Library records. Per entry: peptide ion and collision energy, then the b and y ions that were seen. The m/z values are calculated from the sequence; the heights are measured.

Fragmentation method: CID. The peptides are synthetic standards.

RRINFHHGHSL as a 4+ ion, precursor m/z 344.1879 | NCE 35
110.071 (8%) immonium H
132.102 (5%) y1
157.108 (1%) b2(2+)
180.784 (1%) b4(3+)
184.096 (1%) y5(3+)
207.111 (1%) y4(2+)
219.134 (17%) y2
229.782 (1%) y6(3+)
229.806 (1%) b5(3+)
270.672 (1%) b4(2+)
275.493 (53%) b6(3+)
275.640 (53%) y5(2+)
278.805 (1%) y7(3+)
313.210 (1%) b2
316.819 (1%) y8(3+)
321.179 (10%) b7(3+)
344.170 (1%) y6(2+)
344.206 (1%) b5(2+)
356.193 (1%) y3
385.873 (50%) b9(3+)
412.736 (86%) b6(2+)
413.214 (48%) y4
414.883 (100%) b10(3+)
417.704 (1%) y7(2+)
426.294 (1%) b3
474.725 (1%) y8(2+)
481.265 (11%) b7(2+)
509.776 (14%) b8(2+)
531.267 (1%) y9(2+)
540.336 (1%) b4
550.273 (2%) y5
578.305 (2%) b9(2+)
687.332 (1%) y6
687.405 (1%) b5

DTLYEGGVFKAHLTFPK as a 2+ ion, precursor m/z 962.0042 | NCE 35
330.166 (6%) b3
391.234 (23%) y3
471.282 (3%) y8(2+)
492.282 (21%) y4
493.229 (11%) b4
591.295 (4%) b11(2+)
594.350 (7%) y10(2+)
605.366 (24%) y5
622.272 (16%) b5
651.372 (35%) y12(2+)
659.825 (12%) b12(2+)
679.293 (7%) b6
715.893 (44%) y13(2+)
716.367 (44%) b13(2+)
736.315 (16%) b7
742.425 (39%) y6
766.891 (17%) b14(2+)
797.425 (43%) y14(2+)
813.462 (62%) y7
835.383 (26%) b8
840.425 (40%) b15(2+)
853.967 (26%) y15(2+)
888.951 (38%) b16(2+)
904.491 (100%) y16(2+)
941.557 (54%) y8

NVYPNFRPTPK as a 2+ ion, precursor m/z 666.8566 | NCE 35
214.119 (7%) b2
244.166 (4%) y2
345.213 (1%) y3
373.221 (1%) y6(2+)
377.182 (23%) b3
430.243 (1%) y7(2+)
442.266 (2%) y4
446.227 (1%) b7(2+)
474.235 (1%) b4
478.769 (31%) y8(2+)
494.754 (1%) b8(2+)
545.277 (1%) b9(2+)
560.301 (100%) y9(2+)
588.278 (1%) b5
593.804 (1%) b10(2+)
598.367 (4%) y5
609.835 (6%) y10(2+)
735.346 (1%) b6
745.436 (3%) y6
859.478 (5%) y7
891.447 (7%) b7
956.531 (98%) y8
988.500 (1%) b8
1089.548 (8%) b9
1119.595 (23%) y9
1186.600 (1%) b10
1218.663 (1%) y10

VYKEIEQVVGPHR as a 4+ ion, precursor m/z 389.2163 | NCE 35
137.082 (2%) y3(3+)
156.593 (3%) y2(2+)
175.119 (12%) y1
189.112 (1%) y5(3+)
196.121 (1%) b3(2+)
205.119 (12%) y3(2+)
222.134 (2%) y6(3+)
233.630 (34%) y4(2+)
260.642 (3%) b4(2+)
263.139 (27%) b2
264.821 (5%) y7(3+)
283.164 (49%) y5(2+)
307.835 (3%) y8(3+)
312.178 (10%) y2
317.184 (7%) b5(2+)
332.698 (28%) y6(2+)
345.530 (7%) y9(3+)
381.705 (11%) b6(2+)
388.544 (1%) y10(3+)
391.234 (1%) b3
396.727 (19%) y7(2+)
409.231 (29%) y3
445.735 (31%) b7(2+)
461.249 (22%) y8(2+)
466.252 (100%) y4
495.269 (19%) b8(2+)
517.791 (13%) y9(2+)
520.277 (8%) b4
544.803 (3%) b9(2+)
565.320 (47%) y5
573.314 (11%) b10(2+)
582.312 (30%) y10(2+)
633.361 (7%) b5
646.359 (3%) y11(2+)
664.389 (8%) y6
690.370 (1%) b12(2+)
762.403 (4%) b6
792.448 (3%) y7
890.462 (13%) b7
921.490 (1%) y8
989.530 (2%) b8
1034.574 (1%) y9

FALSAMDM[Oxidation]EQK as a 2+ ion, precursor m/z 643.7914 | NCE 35
219.113 (22%) b2
275.171 (8%) y2
332.197 (15%) b3
333.642 (3%) y5(2+)
399.162 (4%) y6(2+)
404.214 (11%) y3
419.229 (15%) b4
478.197 (5%) y8(2+)
490.266 (23%) b5
534.739 (86%) y9(2+)
551.249 (29%) y4
570.257 (7%) y10(2+)
621.307 (100%) b6
666.276 (38%) y5
736.333 (12%) b7
797.317 (78%) y6
868.354 (60%) y7
883.369 (11%) b8
955.386 (98%) y8
1012.411 (14%) b9
1068.470 (28%) y9
1139.507 (8%) y10
1140.470 (36%) b10

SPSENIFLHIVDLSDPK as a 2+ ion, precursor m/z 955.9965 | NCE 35
272.124 (1%) b3
359.193 (1%) y3
401.167 (1%) b4
446.225 (2%) y4
512.277 (1%) y9(2+)
513.256 (1%) b9(2+)
515.210 (2%) b5
559.309 (17%) y5
619.332 (1%) b11(2+)
628.294 (4%) b6
642.353 (1%) y11(2+)
674.336 (5%) y6
733.388 (2%) b13(2+)
755.917 (6%) y13(2+)
773.404 (7%) y7
775.362 (1%) b7
820.438 (4%) y14(2+)
834.417 (4%) b15(2+)
863.954 (13%) y15(2+)
886.488 (7%) y8
888.446 (6%) b8
912.481 (2%) y16(2+)
1023.547 (19%) y9
1025.505 (6%) b9
1136.631 (9%) y10
1138.589 (8%) b10
1237.658 (7%) b11
1283.699 (21%) y11
1352.684 (30%) b12
1396.783 (3%) y12
1465.769 (8%) b13
1510.826 (2%) y13
1552.801 (3%) b14
1639.869 (1%) y14
1667.828 (100%) b15
1726.901 (1%) y15
1764.880 (1%) b16
1823.954 (1%) y16

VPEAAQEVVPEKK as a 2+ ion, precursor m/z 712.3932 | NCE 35
275.208 (15%) y2
326.171 (4%) b3
397.208 (3%) b4
404.250 (1%) y3
468.245 (6%) b5
501.303 (100%) y4
514.293 (1%) y9(2+)
549.811 (8%) y10(2+)
596.304 (9%) b6
600.372 (19%) y5
614.333 (12%) y11(2+)
639.340 (1%) b12(2+)
662.859 (96%) y12(2+)
699.440 (12%) y6
725.346 (16%) b7
824.415 (36%) b8
828.483 (14%) y7
923.483 (66%) b9
956.541 (16%) y8
1020.536 (1%) b10
1027.578 (14%) y9
1098.615 (12%) y10
1149.579 (18%) b11
1227.658 (10%) y11
1277.674 (4%) b12
1324.711 (1%) y12

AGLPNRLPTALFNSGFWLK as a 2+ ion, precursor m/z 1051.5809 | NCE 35
339.203 (4%) b4
446.276 (43%) y3
453.246 (6%) b5
496.288 (12%) b10(2+)
556.300 (1%) y9(2+)
593.345 (22%) y4
609.347 (51%) b6
626.364 (11%) b12(2+)
642.343 (4%) y11(2+)
650.366 (32%) y5
683.385 (11%) b13(2+)
722.431 (88%) b7
737.398 (48%) y6
747.411 (10%) y13(2+)
755.412 (18%) b15(2+)
819.484 (21%) b8
825.462 (18%) y14(2+)
828.946 (12%) b16(2+)
851.441 (51%) y7
882.483 (2%) y15(2+)
920.531 (47%) b9
921.986 (59%) b17(2+)
987.552 (73%) y17(2+)
991.568 (52%) b10
998.509 (85%) y8
1104.652 (100%) b11
1111.594 (28%) y9
1182.631 (23%) y10
1251.721 (95%) b12
1283.678 (9%) y11
1365.764 (57%) b13
1380.731 (87%) y12
1452.796 (32%) b14
1493.815 (19%) y13
1509.817 (30%) b15
1649.916 (3%) y14
1656.886 (68%) b16
1763.959 (3%) y15
1842.965 (25%) b17
1861.012 (5%) y16
1956.049 (8%) b18
1974.096 (2%) y17

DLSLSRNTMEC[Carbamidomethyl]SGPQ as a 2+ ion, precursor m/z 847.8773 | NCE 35
244.129 (16%) y2
301.151 (19%) y3
316.150 (2%) b3
388.183 (19%) y4
429.234 (1%) b4
444.233 (1%) b8(2+)
509.753 (1%) b9(2+)
516.266 (2%) b5
548.213 (52%) y5
574.274 (1%) b10(2+)
590.248 (1%) y10(2+)
633.764 (2%) y11(2+)
654.290 (1%) b11(2+)
672.367 (18%) b6
677.256 (40%) y6
690.306 (9%) y12(2+)
726.316 (4%) b13(2+)
733.822 (19%) y13(2+)
774.843 (26%) b14(2+)
786.410 (19%) b7
790.364 (14%) y14(2+)
808.296 (23%) y7
887.458 (25%) b8
909.344 (11%) y8
1018.499 (76%) b9
1023.387 (15%) y9
1147.541 (100%) b10
1179.488 (9%) y10
1266.520 (13%) y11
1307.572 (41%) b11
1379.604 (2%) y12
1394.604 (45%) b12
1451.625 (68%) b13
1466.636 (1%) y13
1548.678 (2%) b14

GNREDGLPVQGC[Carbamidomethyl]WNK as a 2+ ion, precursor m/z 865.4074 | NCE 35
261.156 (3%) y2
328.173 (3%) b3
371.678 (3%) b7(2+)
420.204 (5%) b8(2+)
446.211 (4%) y7(2+)
447.235 (8%) y3
457.215 (6%) b4
551.279 (2%) y9(2+)
572.242 (66%) b5
607.266 (5%) y4
629.264 (11%) b6
637.303 (4%) y11(2+)
642.294 (1%) b12(2+)
664.287 (25%) y5
735.333 (5%) b13(2+)
742.348 (100%) b7
779.875 (9%) y13(2+)
792.346 (20%) y6
792.355 (20%) b14(2+)
836.897 (11%) y14(2+)
839.401 (8%) b8
891.414 (3%) y7
938.469 (31%) b9
988.467 (96%) y8
1066.528 (31%) b10
1101.551 (3%) y9
1123.549 (9%) b11
1158.572 (59%) y10
1273.599 (4%) y11
1283.580 (9%) b12
1402.642 (4%) y12
1469.659 (7%) b13
1583.702 (4%) b14

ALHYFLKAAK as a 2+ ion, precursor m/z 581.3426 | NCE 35
185.128 (1%) b2
218.150 (2%) y2
289.187 (6%) y3
322.187 (21%) b3
417.282 (4%) y4
420.753 (1%) y7(2+)
437.253 (1%) b7(2+)
472.771 (2%) b8(2+)
485.251 (8%) b4
489.282 (100%) y8(2+)
508.290 (4%) b9(2+)
530.366 (5%) y5
545.824 (4%) y9(2+)
632.319 (6%) b5
677.434 (21%) y6
745.403 (9%) b6
840.498 (40%) y7
873.498 (5%) b7
944.535 (4%) b8
977.557 (5%) y8
1015.572 (11%) b9
1090.641 (1%) y9

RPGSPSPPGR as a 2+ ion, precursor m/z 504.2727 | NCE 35
175.119 (4%) y1
232.140 (1%) y2
254.161 (4%) b2
291.653 (1%) b6(2+)
305.669 (1%) y6(2+)
311.183 (1%) b3
329.193 (2%) y3
340.180 (2%) b7(2+)
349.185 (1%) y7(2+)
398.215 (4%) b4
417.217 (1%) b9(2+)
426.222 (8%) y9(2+)
426.246 (8%) y4
495.267 (100%) b5
513.278 (1%) y5
582.299 (14%) b6
610.331 (8%) y6
679.352 (2%) b7
697.363 (2%) y7
754.384 (6%) y8
776.405 (1%) b8
833.426 (9%) b9
851.437 (22%) y9

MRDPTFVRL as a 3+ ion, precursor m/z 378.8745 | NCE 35
132.102 (2%) y1
194.139 (2%) y3(2+)
202.092 (2%) b3(2+)
250.618 (2%) b4(2+)
267.674 (75%) y4(2+)
288.149 (15%) b2
288.203 (15%) y2
301.142 (100%) b5(2+)
318.197 (1%) y5(2+)
366.724 (12%) y6(2+)
374.676 (1%) b6(2+)
387.271 (60%) y3
403.176 (13%) b3
424.210 (5%) b7(2+)
424.237 (5%) y7(2+)
500.229 (5%) b4
502.261 (21%) b8(2+)
502.288 (21%) y8(2+)
534.340 (97%) y4
601.276 (28%) b5
635.388 (1%) y5
732.440 (1%) y6
748.345 (1%) b6